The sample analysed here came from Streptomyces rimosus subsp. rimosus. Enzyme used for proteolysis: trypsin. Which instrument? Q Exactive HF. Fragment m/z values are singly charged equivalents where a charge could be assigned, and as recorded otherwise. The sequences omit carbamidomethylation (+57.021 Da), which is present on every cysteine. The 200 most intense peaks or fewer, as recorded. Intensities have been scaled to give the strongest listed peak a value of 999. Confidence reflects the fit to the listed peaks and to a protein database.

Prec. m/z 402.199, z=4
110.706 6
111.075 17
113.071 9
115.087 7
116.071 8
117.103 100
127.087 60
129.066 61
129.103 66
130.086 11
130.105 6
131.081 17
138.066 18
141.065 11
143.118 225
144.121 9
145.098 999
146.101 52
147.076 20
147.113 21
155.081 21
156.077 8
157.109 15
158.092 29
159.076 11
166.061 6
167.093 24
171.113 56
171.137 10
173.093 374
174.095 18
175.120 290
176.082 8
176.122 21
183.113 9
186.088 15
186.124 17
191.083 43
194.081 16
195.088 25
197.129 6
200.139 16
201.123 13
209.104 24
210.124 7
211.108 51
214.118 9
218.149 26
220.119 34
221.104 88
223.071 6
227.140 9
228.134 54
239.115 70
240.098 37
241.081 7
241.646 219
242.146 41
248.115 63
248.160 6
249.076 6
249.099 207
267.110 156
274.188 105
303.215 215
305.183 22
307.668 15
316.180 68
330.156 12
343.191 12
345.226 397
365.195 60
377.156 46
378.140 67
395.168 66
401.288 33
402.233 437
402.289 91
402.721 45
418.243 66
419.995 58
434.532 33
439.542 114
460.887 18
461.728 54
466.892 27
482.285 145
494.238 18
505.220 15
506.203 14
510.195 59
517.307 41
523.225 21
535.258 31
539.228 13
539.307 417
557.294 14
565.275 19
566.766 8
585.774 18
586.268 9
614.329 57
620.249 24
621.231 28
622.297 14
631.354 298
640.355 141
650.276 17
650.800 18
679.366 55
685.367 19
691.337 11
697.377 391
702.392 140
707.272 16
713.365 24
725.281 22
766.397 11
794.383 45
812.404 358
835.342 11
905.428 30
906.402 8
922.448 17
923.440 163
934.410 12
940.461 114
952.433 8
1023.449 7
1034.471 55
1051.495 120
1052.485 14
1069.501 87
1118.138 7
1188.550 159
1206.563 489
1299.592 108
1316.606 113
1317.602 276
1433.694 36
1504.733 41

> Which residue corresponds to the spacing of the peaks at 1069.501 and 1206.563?
The gap amounts to 137.062; the matching residue is histidine (H) at residue mass 137.059.

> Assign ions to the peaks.
175.120 (y1) | 274.188 (y2) | 345.226 (y3) | 482.285 (y4) | 241.646 (y4++) | 539.307 (y5) | 640.355 (y6) | 697.377 (y7) | 812.404 (y8) | 940.461 (y9) | 1069.501 (y10) | 535.258 (y10++) | 1206.563 (y11) | 1433.694 (y13) | 1504.733 (y14) | 173.093 (b2) | 794.383 (b7) | 157.109 (y1-H2O) | 158.092 (y1-NH3) | 679.366 (y7-H2O) | 922.448 (y9-H2O) | 923.440 (y9-NH3) | 461.728 (y9-H2O++) | 1051.495 (y10-H2O) | 1052.485 (y10-NH3) | 1188.550 (y11-H2O) | 1316.606 (y12-H2O) | 1317.602 (y12-NH3) | 155.081 (b2-H2O) | 145.098 (a2) | 131.081 (int GT-CO) | 141.065 (int GT-H2O) | 143.118 (int AV-CO) | 159.076 (int GT) | 167.093 (int GH-CO) | 171.113 (int AV) | 195.088 (int GH) | 200.139 (int VQ-CO) | 209.104 (int HA) | 228.134 (int VQ) | 239.115 (int HE-CO) | 249.099 (int HE-H2O) | 267.110 (int HE) | 365.195 (int VQH) | 377.156 (int QHE-H2O) | 395.168 (int QHE) | 494.238 (int VQHE) | 510.195 (int HEQN[Deamidated]) | 523.225 (int QHEQ) | 144.121 (int AV-CO isotope) | 146.101 (a2 isotope) | 174.095 (b2 isotope) | 176.122 (y1 isotope) | 242.146 (y4++ isotope)

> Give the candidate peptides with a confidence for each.
TAVQHEQN[Deamidated]GTGHAVR [confident, 99%]

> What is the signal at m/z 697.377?
The peak at m/z 697.377 is y7: the last 7 residues (GTGHAVR), charge 1+.

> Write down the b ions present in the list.
b2 and b7.

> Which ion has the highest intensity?
The ion a2 accounts for m/z 145.098: the first 2 residues (TA), charge 1+, minus CO.